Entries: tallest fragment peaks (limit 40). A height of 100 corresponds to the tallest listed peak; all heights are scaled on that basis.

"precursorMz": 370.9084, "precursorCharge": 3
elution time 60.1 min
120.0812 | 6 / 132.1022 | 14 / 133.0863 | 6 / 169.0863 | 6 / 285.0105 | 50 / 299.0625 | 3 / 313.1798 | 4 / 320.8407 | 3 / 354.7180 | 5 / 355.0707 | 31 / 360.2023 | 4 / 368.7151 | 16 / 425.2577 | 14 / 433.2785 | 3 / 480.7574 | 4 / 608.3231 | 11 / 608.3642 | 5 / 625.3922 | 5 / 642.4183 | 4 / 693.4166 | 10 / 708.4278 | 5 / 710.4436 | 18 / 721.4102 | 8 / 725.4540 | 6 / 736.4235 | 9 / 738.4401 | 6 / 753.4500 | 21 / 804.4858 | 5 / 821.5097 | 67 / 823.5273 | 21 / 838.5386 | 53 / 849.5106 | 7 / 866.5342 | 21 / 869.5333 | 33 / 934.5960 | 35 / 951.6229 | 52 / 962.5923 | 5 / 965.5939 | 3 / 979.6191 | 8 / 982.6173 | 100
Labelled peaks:
132.1022 y(1)
368.7151 b(6)-NH3^2
425.2577 b(7)-NH3^2
608.3642 b(5)-NH3
625.3922 b(5)
725.4540 a(6)
736.4235 b(6)-NH3
738.4401 PRSRQL internal
753.4500 b(6)
838.5386 a(7)
849.5106 b(7)-NH3
866.5342 b(7)
951.6229 a(8)
962.5923 b(8)-NH3
965.5939 y(8)-NH3
979.6191 b(8)
982.6173 y(8)
Possible sequences:
* KPRSRQLLL, 99%
Molecular formula: C49H91N17O12
Precursor error: +0.1 ppm
Intensity explained: 50%
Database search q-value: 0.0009
Protein match: Unconventional myosin-Ic (MYO1C, O00159)
Location: 934-942
Taxon: Homo sapiens
Residues whose order the peaks leave open: P2-R5

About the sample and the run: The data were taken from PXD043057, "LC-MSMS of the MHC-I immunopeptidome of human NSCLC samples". The sample was prepared from Homo sapiens. Conditions of this sample: material: lung tumor tissue; clinical group: non-small cell lung carcinoma; extract: MHC class I immunoprecipitation (W6/32), eluted peptides. Data were acquired on peptides that had not been treated with a protease. Spectra from orbitrap.